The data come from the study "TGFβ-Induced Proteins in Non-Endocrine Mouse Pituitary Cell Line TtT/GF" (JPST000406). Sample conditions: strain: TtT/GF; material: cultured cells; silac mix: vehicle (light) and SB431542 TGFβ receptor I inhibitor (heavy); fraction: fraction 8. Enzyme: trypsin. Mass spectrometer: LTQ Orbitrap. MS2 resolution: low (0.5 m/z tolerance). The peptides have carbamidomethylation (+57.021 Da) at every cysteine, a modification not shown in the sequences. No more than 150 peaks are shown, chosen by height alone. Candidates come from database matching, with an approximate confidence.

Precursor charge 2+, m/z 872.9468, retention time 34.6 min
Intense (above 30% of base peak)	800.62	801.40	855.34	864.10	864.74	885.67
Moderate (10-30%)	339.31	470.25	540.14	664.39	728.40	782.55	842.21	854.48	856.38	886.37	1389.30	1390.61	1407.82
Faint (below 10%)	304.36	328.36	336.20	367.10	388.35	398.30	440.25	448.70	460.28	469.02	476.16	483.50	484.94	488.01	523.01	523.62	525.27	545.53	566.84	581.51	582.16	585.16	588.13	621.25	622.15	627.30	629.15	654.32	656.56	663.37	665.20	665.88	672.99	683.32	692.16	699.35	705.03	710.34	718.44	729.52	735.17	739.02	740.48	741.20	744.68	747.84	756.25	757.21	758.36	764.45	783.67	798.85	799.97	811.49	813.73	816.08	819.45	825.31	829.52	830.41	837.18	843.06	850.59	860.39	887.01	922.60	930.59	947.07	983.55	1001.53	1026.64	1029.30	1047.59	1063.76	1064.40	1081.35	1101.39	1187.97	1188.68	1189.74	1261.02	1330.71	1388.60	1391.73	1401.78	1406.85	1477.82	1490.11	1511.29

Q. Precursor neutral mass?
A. From (m/z − 1.00728) × 2 we get 1743.879 Da.

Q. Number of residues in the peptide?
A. A total of 17 residues.

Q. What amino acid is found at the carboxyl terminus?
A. Arginine [R].

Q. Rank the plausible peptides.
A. {"QQSAAASTDSK[Label:13C(6)]PIDASR[Label:13C(6)]": "very strong, 99%"}

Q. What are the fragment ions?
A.
339.31: y3
398.30: b4-NH3
540.14: b6-NH3
627.30: b7-NH3
664.39: y6
665.20: y6 iso1
665.88: y13^2
728.40: b8-NH3
729.52: b8-NH3 iso1
860.39: b9
864.10: p-H2O^2
885.67: y8
983.55: y9-NH3
1064.40: b11-NH3
1081.35: b11
1188.68: y11
1330.71: y13
1388.60: b14-H2O
1401.78: y14
1406.85: b14
1477.82: b15

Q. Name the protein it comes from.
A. Aminoacyl tRNA synthase complex-interacting multifunctional protein 1 (Aimp1, P31230), residues 136 to 152.